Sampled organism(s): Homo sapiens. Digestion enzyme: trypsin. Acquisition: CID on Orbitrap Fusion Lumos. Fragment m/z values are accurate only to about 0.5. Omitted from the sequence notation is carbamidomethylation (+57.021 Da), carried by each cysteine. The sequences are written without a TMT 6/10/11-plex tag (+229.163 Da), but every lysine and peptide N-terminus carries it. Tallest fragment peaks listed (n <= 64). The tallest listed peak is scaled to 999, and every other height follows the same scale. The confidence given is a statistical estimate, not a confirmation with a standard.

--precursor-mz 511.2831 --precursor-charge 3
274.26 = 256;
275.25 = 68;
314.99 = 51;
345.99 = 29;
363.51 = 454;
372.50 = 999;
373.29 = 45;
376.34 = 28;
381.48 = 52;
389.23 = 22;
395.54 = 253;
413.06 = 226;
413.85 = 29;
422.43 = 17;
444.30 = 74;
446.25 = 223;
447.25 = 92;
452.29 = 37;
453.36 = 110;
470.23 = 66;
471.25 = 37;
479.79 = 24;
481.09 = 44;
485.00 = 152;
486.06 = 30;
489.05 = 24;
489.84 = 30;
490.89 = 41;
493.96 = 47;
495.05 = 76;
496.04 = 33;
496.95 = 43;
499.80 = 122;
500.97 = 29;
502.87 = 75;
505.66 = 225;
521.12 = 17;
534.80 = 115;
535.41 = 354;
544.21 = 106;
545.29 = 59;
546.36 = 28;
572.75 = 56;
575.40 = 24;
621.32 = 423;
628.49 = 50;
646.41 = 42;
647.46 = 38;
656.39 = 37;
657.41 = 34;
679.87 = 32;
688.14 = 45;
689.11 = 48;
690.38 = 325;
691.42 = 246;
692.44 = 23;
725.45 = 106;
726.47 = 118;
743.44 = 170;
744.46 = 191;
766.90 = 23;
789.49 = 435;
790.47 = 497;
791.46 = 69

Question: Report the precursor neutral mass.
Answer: A neutral mass of 1530.827 Da follows from (m/z − 1.00728) × 3.

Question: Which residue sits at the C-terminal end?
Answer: Arginine [R].

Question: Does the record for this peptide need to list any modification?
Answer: None.

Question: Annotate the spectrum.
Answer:
y2	274.26
y3	389.23
y4	446.25
y6	646.41
y7	743.44
y7^2+	372.50
b2	444.30
b3	575.40
b4	690.38
b5	789.49
y7-18	725.45
b8-18^2+	534.80
precursor-18^3+	505.66
y4 isotope	447.25

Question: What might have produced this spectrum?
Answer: {"TLMDVPTVGDVR": "secure"}